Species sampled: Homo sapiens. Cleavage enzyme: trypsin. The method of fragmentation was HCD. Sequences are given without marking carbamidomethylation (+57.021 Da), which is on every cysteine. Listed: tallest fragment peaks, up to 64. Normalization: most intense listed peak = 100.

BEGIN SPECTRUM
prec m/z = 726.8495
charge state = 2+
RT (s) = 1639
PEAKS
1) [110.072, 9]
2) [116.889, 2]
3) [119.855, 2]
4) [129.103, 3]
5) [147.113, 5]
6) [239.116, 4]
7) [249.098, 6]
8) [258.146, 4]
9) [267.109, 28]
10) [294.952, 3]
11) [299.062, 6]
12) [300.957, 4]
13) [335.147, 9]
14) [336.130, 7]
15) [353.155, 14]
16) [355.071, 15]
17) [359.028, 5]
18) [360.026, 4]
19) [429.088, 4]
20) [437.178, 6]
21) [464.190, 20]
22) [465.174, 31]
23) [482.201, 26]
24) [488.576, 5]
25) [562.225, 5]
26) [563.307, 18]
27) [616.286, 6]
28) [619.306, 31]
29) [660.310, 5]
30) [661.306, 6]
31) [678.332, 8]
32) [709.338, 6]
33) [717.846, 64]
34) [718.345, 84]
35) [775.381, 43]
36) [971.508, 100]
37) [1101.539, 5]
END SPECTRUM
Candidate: QSHEPVPDTSVEK
Estimated probability: 99%
Calculated mass: 1451.6892 Da | Precursor mass error: -3.3 ppm | Share of listed intensity explained: 88% | Protein's organism: Homo sapiens | Measured neutral mass: 1451.684 Da | Stretches of unproven order: Q1-S2, P5-V6, T9-E12
Assigned peaks:
mz,ion
110.072,imm. H
129.103,y1-H2O+
147.113,y1+
239.116,internal-HE-CO
249.098,internal-HE-H2O
258.146,y2-H2O+
267.109,internal-HE
335.147,b3-H2O+
336.130,b3-NH3+
353.155,b3+
464.190,b4-H2O+
465.174,b4-NH3+
482.201,b4+
562.225,b5-NH3+
563.307,y5+
619.306,y11++
660.310,b6-H2O+
661.306,b6-NH3+
678.332,b6+
717.846,precursor-H2O++
718.345,precursor-NH3++
775.381,b7+
971.508,y9+